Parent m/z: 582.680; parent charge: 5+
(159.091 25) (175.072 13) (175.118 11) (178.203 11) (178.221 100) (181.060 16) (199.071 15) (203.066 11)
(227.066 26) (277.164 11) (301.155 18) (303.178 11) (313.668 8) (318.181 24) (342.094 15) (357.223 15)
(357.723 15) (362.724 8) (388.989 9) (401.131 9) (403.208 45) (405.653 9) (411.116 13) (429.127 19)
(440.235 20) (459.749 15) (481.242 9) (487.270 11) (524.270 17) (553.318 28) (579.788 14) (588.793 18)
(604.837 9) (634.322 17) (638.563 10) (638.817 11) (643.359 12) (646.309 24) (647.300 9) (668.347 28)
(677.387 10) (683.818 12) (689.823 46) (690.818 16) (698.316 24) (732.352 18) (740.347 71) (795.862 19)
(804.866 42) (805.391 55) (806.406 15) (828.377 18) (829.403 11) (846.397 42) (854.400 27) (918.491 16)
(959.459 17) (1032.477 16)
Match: EDDSIRPFK[GG]VETSDEEIHDLHQR [99%]
Chemical formula: C122H189N37O46; Calculated monoisotopic mass: 2908.3587 Da; Share of listed intensity explained: 50%; Source protein: Epoxide hydrolase 1 (EPHX1, P07099); Protein positions: 44-66; Taxon: Homo sapiens; Stretches of unproven order: E1-K9
Annotation: 740.347 = y12++, 689.823 = y11++, 403.208 = y6++, 804.866 = y13++, 668.347 = y5+, 553.318 = y4+, 854.400 = y14++, 227.066 = b2-H2O+, 646.309 = y10++, 698.316 = b6-H2O+, 440.235 = y3+, 429.127 = b4-H2O+, 795.862 = y13-H2O++, 588.793 = y9++, 524.270 = y8++, 918.491 = y7+, 342.094 = b3-H2O+, 357.223 = SIR internal, 459.749 = y7++, 579.788 = y9-H2O++, 175.072 = DS-CO internal, 277.164 = y4++, 303.178 = y2+, 487.270 = PFK[GG] internal, 175.118 = y1+, 203.066 = DS internal

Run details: The sample originates from Homo sapiens. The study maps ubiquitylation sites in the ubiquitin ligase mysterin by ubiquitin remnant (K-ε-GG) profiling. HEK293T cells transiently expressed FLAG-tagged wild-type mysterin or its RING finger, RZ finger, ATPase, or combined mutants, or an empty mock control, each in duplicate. The protease used was trypsin. How were the spectra acquired? On Orbitrap Fusion Lumos, using HCD.